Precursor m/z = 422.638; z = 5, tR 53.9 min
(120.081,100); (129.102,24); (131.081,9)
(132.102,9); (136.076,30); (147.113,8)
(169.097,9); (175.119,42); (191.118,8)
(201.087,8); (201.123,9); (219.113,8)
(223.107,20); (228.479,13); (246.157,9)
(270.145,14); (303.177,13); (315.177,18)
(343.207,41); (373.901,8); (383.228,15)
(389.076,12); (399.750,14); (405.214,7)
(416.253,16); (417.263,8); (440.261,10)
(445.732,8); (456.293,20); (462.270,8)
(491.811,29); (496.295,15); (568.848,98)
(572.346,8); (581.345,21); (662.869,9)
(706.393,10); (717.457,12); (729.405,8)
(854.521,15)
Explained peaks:
175.119 → y1
717.457 → y6
854.521 → y7
496.295 → y8++
581.345 → y10++
662.869 → y11++
706.393 → y12++
270.145 → b3
383.228 → b4
572.346 → y10-H2O++
462.270 → b5-H2O
169.097 → int PA
191.118 → int FA-CO
201.123 → int SL
219.113 → int FA
120.081 → F immonium
136.076 → Y immonium
Rank 1: TPAIPFASYGLHHTSLLKR
Assignment confidence: 0.99
Close rivals: none
Modified residues: none; Chemical formula: C98H153N27O25; Theoretical neutral mass: 2108.1531 Da; Intensity explained: 45%; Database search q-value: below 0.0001; Source protein: Sphingomyelin phosphodiesterase 4 (SMPD4, Q9NXE4); Protein positions: 260-278; Neutral mass: 2108.154 Da; Residues the ladder does not order: T1-A3, P5-A7, G10-L11, T14-K18

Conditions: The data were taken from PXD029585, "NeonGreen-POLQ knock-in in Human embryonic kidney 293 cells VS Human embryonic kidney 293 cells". The sample analysed here came from Homo sapiens. Recorded for this sample: strain: HEK-293T; material: nuclear extract; extract: mNeonGreen-Trap immunoprecipitation. The sample was digested using trypsin. Spectra were acquired by HCD fragmentation; the instrument was Orbitrap Exploris 480.